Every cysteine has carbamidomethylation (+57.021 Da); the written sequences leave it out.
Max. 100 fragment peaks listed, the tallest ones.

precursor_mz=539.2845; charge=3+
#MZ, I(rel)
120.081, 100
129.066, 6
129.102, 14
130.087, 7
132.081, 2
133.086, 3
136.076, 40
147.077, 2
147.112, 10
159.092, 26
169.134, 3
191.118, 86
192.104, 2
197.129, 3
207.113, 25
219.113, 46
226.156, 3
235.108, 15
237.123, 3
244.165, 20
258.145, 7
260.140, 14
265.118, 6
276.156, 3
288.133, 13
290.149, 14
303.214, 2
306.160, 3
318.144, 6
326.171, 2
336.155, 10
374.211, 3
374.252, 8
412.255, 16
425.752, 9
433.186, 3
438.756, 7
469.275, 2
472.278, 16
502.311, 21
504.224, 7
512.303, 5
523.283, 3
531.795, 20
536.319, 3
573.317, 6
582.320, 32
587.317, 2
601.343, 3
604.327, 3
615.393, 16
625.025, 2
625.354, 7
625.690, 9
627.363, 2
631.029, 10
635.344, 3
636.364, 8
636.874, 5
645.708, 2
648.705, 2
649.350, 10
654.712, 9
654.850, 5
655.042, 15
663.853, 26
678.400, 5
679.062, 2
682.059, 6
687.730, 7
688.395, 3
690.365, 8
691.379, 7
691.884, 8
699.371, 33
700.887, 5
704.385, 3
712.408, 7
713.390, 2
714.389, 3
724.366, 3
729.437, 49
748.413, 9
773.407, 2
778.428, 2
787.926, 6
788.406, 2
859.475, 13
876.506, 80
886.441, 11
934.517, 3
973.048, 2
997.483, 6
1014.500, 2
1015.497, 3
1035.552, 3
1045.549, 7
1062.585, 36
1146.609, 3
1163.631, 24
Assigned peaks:
120.08  Imm-F
191.12  a2
876.51  y7
729.44  y6
219.11  b2
136.08  Imm-Y
1062.59  y8
699.37  y11(2+)
582.32  y9(2+)
663.85  y10(2+)
159.09  Imm-W
207.11  AY-CO internal
1163.63  y9
502.31  y4
531.80  y8(2+)
615.39  y5
235.11  AY internal
129.10  y1-H2O
290.15  b3
260.14  TW-CO internal
288.13  TW internal
859.48  y7-NH3
147.11  y1
336.16  AYT internal
690.37  y11-H2O(2+)
374.25  y3
712.41  y6-NH3
1045.55  y8-NH3
130.09  y1-NH3
438.76  y7(2+)
318.14  AYT-H2O internal
573.32  y9-H2O(2+)
265.12  YT internal
654.85  y10-H2O(2+)
523.28  y8-NH3(2+)
237.12  YT-CO internal
1146.61  y9-NH3
303.21  y2
Likeliest peptide: AFAYTWFNLQARK
Confidence: 0.99
Runners-up: none
Mods: none | Molecular formula: C78H110N20O18 | Calculated monoisotopic mass: 1614.8307 Da | Error: +0.6 ppm | Explained intensity: 72% | Stretches of unproven order: A1-F2

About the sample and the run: The sample was sourced from Homo sapiens. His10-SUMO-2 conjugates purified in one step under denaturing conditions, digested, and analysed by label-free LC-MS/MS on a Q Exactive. The sample: strain: U2OS; treatment: untreated; time: 0 h; extract: His10-SUMO-2 conjugate purification (denaturing). The peptides result from digestion with trypsin. Frag. method: HCD.